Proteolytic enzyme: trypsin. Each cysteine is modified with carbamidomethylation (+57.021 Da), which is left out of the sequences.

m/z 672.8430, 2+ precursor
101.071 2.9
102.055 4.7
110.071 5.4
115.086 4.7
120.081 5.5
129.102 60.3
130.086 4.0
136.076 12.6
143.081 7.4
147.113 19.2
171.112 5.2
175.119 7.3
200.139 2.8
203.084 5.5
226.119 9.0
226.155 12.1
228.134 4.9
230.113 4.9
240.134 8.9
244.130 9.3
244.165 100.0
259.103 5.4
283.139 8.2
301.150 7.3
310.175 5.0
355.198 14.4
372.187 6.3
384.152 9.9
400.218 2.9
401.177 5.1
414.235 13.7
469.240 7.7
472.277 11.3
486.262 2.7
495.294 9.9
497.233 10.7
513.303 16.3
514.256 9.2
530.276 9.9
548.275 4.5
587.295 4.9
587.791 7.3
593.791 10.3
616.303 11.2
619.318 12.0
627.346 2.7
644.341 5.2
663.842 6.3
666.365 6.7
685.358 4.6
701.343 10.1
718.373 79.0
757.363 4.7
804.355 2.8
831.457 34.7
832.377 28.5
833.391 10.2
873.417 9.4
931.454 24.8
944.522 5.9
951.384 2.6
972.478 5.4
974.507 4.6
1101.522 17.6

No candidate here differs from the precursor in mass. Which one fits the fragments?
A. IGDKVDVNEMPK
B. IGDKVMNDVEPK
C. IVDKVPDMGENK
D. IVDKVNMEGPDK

Selected: B, IGDKVMNDVEPK. How many b and y ions match? 11 for A, 17 for B, 2 for C and 2 for D.

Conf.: confident, 99%
Peak annotations: 147.11 y1, 244.17 y2, 472.28 y4, 587.30 y5, 701.34 y6, 832.38 y7, 931.45 y8, 530.28 y9^2, 587.79 y10^2, 616.30 y11^2, 171.11 b2, 414.24 b4, 513.30 b5, 644.34 b6, 873.42 b8, 972.48 b9, 1101.52 b10, 129.10 y1-H2O, 130.09 y1-NH3, 226.16 y2-H2O, 355.20 y3-H2O, 495.29 b5-H2O, 663.84 p-H2O^2, 244.13 internal DK, 301.15 internal GDK, 400.22 internal GDKV, 102.06 E immonium